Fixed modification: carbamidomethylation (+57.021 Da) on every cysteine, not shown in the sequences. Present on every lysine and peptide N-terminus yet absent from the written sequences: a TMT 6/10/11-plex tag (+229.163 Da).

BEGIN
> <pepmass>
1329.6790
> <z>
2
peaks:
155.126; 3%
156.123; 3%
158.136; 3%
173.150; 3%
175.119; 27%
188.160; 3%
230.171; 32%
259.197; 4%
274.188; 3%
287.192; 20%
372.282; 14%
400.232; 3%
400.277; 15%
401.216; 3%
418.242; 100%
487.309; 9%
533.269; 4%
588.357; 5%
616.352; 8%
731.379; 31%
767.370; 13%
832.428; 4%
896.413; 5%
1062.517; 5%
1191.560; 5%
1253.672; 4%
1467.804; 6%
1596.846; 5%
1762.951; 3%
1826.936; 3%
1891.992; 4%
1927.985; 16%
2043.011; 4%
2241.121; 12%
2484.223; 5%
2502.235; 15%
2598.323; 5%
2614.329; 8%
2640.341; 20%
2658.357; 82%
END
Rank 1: GLSEDTTEETLKESFDGSVR
How sure: high
Modified residues: only the fixed ones
Elemental formula: C107[13C]8H186N26[15N]2O43
Precursor error: -0.1 ppm
Share of listed intensity explained: 88%
Bond coverage: 15 of 19
Precursor neutral mass: 2657.343 Da
Order not shown by the fragments: T7-E8, T10-L11, S14-F15, G17-S18
Peak labels:
175.119  y1
230.171  intact tag
259.197  a1
274.188  y2
287.192  b1
372.282  a2
400.232  y4-H2O
400.277  b2
401.216  y4-NH3
418.242  y4
487.309  b3
533.269  y5
588.357  a4
616.352  b4
731.379  b5
767.370  y7
832.428  b6
896.413  y8
1062.517  b8
1191.560  b9
1253.672  y9
1467.804  y11
1596.846  y12
1762.951  b12
1826.936  y14
1891.992  b13
1927.985  y15
2043.011  y16
2241.121  b16
2484.223  b19
2658.357  p

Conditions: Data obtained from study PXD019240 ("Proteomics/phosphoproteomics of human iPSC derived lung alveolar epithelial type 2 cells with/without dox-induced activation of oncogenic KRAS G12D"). Organism(s): Homo sapiens. Sample details: strain: iPSC line with NKX2-1 GFP and SFTPC tdTomato reporters; material: iPSC-derived alveolar epithelial type 2 cells; genotype: doxycycline-inducible KRAS G12D in AAVS1; extract: whole proteome; tmt mix: doxycycline vs vehicle. Proteins were proteolysed with trypsin. The instrument in this experiment was Q Exactive HF-X. Peaks come from MaxQuant's processed lists, in which most multiply charged fragments are given as 1+.